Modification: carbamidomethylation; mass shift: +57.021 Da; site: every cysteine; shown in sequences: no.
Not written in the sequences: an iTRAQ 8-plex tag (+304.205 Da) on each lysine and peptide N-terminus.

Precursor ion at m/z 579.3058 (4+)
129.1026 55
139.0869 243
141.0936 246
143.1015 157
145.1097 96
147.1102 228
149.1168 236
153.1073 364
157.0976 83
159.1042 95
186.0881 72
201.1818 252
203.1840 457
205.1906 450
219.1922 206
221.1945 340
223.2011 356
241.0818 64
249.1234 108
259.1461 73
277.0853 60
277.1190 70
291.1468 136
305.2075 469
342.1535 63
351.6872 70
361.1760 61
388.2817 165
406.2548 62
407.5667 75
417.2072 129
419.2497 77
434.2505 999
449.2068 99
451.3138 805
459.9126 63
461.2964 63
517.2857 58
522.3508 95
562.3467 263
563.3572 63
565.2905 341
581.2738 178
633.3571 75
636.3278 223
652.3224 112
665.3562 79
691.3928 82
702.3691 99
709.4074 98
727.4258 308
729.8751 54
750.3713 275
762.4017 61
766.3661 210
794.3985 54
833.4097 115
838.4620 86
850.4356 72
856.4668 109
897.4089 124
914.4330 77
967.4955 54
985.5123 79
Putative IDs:
- EMANM[Oxidation]KEEFEK	0.95
- EM[Oxidation]ANMKEEFEK	0.05
The site of the modification is ambiguous.
Mods: oxidation on M5
Monoisotopic mass: 2313.2113 Da
Precursor error: -7.4 ppm
Share of listed intensity explained: 38%
Bond coverage: 9 of 10
Order not shown by the fragments: F9-E10
Fragment ions under the best match:
ion	m/z
b1	434.2505
y1	451.3138
b2	565.2905
y3	727.4258
b4	750.3713
y2-H2O	562.3467
b3	636.3278
b5	897.4089
b5-CH4SO	833.4097
y4	856.4668
y6++	709.4074
y4-H2O	838.4620
int. KEE	691.3928
y5	985.5123
b6++	665.3562
a1	406.2548
b7++	729.8751
b8++	794.3985
y5-H2O	967.4955

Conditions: Sample from Sus scrofa domesticus. Conditions of this sample: run type: fraction series; strain: Duroc x Landrace x Large White crossbred; material: longissimus dorsi skeletal muscle; multiplexed diets: control (1.31% lysine), lysine deficiency (0.83% lysine), lysine rescue, pooled reference; fraction: 8. For digestion, trypsin was used. For these measurements the instrument was Orbitrap Fusion and fragmentation was done by HCD.